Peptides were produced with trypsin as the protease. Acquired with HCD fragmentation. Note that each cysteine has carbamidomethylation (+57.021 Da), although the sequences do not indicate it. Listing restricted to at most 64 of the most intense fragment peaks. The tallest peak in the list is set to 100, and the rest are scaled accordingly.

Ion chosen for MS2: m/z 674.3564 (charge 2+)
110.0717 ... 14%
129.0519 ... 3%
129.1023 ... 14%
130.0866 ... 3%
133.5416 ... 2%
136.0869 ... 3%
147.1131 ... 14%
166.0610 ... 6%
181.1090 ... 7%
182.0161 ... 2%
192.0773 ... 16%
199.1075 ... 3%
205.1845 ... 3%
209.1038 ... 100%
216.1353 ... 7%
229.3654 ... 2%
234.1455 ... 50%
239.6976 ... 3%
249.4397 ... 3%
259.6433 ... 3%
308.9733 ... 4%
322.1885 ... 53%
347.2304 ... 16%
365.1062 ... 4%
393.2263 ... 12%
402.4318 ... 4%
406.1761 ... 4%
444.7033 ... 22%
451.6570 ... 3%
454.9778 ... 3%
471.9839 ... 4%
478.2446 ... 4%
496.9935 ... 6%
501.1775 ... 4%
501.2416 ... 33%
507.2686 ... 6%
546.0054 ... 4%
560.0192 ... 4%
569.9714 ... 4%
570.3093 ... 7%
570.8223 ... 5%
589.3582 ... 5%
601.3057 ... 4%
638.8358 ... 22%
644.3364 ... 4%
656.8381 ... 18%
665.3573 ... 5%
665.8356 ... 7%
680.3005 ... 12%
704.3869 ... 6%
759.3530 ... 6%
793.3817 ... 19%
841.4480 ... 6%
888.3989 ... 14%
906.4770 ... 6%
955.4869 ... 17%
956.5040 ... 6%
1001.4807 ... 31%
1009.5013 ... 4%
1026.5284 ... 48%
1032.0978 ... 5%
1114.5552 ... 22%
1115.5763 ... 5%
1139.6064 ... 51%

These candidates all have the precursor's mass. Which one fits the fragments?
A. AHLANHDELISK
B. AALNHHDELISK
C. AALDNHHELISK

A, that is, AHLANHDELISK.

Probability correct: 0.99
Fragment assignments: 110.0717 imm(H), 129.1023 y1-H2O, 130.0866 y1-NH3, 147.1131 y1, 181.1090 a2, 209.1038 b2, 216.1353 y2-H2O, 234.1455 y2, 322.1885 b3, 347.2304 y3, 393.2263 b4, 444.7033 b8²⁺, 478.2446 y8²⁺, 501.2416 b9²⁺, 507.2686 b5, 570.3093 y10²⁺, 589.3582 y5, 601.3057 b11²⁺, 638.8358 y11²⁺, 644.3364 b6, 665.3573 prec-H2O²⁺, 665.8356 prec-NH3²⁺, 704.3869 y6, 759.3530 b7, 841.4480 y7, 888.3989 b8, 955.4869 y8, 1001.4807 b9, 1009.5013 y9-NH3, 1026.5284 y9, 1114.5552 b10, 1139.6064 y10